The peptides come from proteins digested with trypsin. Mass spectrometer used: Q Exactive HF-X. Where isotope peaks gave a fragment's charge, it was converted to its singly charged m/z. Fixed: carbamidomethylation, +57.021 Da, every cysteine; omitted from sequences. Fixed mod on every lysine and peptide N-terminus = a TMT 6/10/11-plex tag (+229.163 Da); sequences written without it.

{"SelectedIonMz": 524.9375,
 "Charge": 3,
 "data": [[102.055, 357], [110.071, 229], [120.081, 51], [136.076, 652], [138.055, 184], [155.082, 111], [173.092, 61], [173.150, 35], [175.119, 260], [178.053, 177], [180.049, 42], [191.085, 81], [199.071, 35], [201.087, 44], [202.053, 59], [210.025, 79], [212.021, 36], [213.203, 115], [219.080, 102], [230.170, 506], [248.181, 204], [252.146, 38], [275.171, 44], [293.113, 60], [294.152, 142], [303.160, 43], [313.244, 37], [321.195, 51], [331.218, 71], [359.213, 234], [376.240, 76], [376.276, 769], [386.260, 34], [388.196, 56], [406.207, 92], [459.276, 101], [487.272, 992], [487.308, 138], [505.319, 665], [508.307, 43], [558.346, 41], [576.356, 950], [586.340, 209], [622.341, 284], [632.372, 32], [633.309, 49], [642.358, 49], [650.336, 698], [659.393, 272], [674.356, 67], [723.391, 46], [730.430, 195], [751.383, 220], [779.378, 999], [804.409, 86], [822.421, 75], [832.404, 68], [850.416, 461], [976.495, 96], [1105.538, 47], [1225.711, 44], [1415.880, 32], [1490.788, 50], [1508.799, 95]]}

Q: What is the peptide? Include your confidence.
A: EQYEAM[+15.9949]AEK (almost certain)

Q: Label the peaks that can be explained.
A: 779.378 (b4) | 487.272 (b2) | 576.356 (y3) | 376.276 (y1) | 650.336 (b3) | 505.319 (y2) | 136.076 (imm(Y)) | 230.170 (tag ion) | 850.416 (b5) | 102.055 (imm(E)) | 622.341 (a3) | 659.393 (y4-CH4SO) | 359.213 (b1) | 751.383 (a4) | 730.430 (y5-CH4SO) | 487.308 (y2-H2O) | 219.080 (int(AM[+15.9949])) | 459.276 (a2) | 191.085 (int(AM[+15.9949]-CO)) | 822.421 (a5) | 331.218 (a1) | 832.404 (b5-H2O) | 173.092 (int(EA-CO)) | 293.113 (int(YE)) | 633.309 (b3-NH3) | 723.391 (y4) | 201.087 (int(EA)) | 558.346 (y3-H2O)

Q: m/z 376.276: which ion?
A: The peak at m/z 376.276 is y1: the last residue (K), charge 1+.

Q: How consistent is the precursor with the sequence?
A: Calculated m/z 524.9375 implies an error of 0.0 ppm.